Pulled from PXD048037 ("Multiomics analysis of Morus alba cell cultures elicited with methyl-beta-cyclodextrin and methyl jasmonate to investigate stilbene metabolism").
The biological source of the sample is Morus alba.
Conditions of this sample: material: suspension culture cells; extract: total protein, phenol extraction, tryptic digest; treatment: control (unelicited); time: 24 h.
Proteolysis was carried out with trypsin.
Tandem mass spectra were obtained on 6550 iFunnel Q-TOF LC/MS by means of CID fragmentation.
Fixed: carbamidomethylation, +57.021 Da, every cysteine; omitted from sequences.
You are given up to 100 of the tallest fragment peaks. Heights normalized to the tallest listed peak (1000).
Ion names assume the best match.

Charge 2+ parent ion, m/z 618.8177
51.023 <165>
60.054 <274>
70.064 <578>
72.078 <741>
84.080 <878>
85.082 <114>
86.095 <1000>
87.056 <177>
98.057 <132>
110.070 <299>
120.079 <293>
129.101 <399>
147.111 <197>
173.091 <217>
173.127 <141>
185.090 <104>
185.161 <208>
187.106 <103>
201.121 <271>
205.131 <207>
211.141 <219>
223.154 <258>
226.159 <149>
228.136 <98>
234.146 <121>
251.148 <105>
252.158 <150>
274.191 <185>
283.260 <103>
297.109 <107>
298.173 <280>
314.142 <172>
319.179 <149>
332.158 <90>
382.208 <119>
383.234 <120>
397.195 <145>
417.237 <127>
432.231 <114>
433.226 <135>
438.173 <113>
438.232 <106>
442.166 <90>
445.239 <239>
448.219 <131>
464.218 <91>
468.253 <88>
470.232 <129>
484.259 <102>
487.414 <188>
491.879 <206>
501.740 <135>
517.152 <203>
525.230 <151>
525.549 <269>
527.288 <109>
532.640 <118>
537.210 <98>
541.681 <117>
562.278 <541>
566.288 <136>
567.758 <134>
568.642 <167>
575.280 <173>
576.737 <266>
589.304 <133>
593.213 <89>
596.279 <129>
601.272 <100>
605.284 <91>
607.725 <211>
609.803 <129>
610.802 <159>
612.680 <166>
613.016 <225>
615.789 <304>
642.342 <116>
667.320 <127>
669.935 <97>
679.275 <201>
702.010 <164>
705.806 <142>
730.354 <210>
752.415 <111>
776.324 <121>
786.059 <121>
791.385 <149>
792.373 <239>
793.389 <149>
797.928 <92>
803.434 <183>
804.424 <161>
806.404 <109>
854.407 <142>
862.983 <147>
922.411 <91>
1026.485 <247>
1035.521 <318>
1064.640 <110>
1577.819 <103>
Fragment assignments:
70.064 Imm-P
72.078 Imm-V
86.095 Imm-L/I
120.079 Imm-F
211.141 b2
274.191 y2
298.173 b3
332.158 int. PSF
445.239 b4
470.232 y7^2
562.278 y9^2
566.288 y4
609.803 precursor-18^2
792.373 y6
922.411 y7-17
1026.485 y8
Peptide: LPSFPEYEVR
Reliability: 99%
PTMs: none
Molecular formula: C58H85N13O17
Calculated mass: 1235.6186 Da
Error: +1.8 ppm
Cleavages seen: 6 of 9
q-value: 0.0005
Observed mass: 1235.621 Da
Order not shown by the fragments: P5-E6, Y7-E8, V9-R10